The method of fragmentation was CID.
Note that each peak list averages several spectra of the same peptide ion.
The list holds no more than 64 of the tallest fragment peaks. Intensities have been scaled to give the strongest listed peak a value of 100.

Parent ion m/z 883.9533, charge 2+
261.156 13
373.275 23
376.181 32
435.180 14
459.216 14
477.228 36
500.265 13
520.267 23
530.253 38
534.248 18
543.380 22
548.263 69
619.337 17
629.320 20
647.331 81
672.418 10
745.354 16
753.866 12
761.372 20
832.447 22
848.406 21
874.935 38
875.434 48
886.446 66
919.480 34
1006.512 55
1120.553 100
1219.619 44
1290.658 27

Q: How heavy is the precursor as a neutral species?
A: By the relation M = (m/z − 1.00728) × 2, M is 1765.892 Da.

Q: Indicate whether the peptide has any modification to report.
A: Yes, specifically carbamidomethylation on C10.

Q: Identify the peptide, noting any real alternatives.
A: FLDTAVNSSC[Carbamidomethyl]EGLIIK
Estimated confidence: 0.99

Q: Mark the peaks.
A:
373.275 y3 +IIK
543.380 y5 +GL
672.418 y6 +E
832.447 y7 +C[Carbamidomethyl]
919.480 y8 +S
1006.512 y9 +S
1120.553 y10 +N
1219.619 y11 +V
1290.658 y12 +A
753.866 y14++ +DT
261.156 b2 +FL
376.181 b3 +D
477.228 b4 +T
548.263 b5 +A
647.331 b6 +V
761.372 b7 +N
848.406 b8 +S
745.354 y14-NH3++
459.216 b4-H2O
530.253 b5-H2O
629.320 b6-H2O
520.267 a5
619.337 a6
874.935 p-H2O++
875.434 p-NH3++

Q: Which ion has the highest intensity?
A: mz=1120.553; ion=y10; description=the last 10 residues (NSSCEGLIIK), charge 1+

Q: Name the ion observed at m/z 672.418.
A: The peak at m/z 672.418 belongs to y6, i.e. the last 6 residues (EGLIIK), charge 1+.

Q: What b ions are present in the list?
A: b2, b3, b4, b5, b6, b7 and b8.